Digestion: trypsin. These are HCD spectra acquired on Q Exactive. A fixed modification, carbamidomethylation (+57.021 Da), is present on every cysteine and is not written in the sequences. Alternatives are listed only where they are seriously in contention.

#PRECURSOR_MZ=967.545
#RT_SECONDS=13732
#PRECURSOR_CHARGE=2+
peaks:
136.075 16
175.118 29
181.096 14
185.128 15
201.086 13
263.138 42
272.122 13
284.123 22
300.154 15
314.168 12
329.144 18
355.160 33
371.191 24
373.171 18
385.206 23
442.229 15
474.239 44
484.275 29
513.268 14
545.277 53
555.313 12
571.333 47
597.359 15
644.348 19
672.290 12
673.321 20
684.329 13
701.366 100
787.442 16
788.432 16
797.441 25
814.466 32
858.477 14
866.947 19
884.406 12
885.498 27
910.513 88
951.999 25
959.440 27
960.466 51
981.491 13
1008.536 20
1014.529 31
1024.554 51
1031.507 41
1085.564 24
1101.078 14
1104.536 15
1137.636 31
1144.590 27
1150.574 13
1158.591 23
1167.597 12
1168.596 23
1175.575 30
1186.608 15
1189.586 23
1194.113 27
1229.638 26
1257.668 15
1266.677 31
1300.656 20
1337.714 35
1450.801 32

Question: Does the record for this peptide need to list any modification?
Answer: No, none.

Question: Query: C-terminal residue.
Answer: Arginine [R].

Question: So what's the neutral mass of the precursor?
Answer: The value is 1933.075 Da, the product of (m/z − 1.00728) and 2.

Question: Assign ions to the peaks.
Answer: [(175.118, "y1"), (571.333, "y4"), (1137.636, "y9"), (1266.677, "y10"), (1337.714, "y11"), (1450.801, "y12"), (185.128, "b2"), (314.168, "b3"), (385.206, "b4"), (484.275, "b5"), (597.359, "b6"), (797.441, "b8"), (910.513, "b9"), (1024.554, "b10"), (272.122, "internal AEA"), (300.154, "internal EAV"), (371.191, "internal AEAV")]

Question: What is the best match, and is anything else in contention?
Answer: IAEAVLAELNPELPIWR (99%)

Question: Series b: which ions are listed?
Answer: b2, b3, b4, b5, b6, b8, b9 and b10.

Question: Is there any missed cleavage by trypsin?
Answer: No missed cleavages.

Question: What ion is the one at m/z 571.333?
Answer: That's y4 at m/z 571.333, in other words the last 4 residues (PIWR), charge 1+.

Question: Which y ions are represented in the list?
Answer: y1, y4, y9, y10, y11 and y12.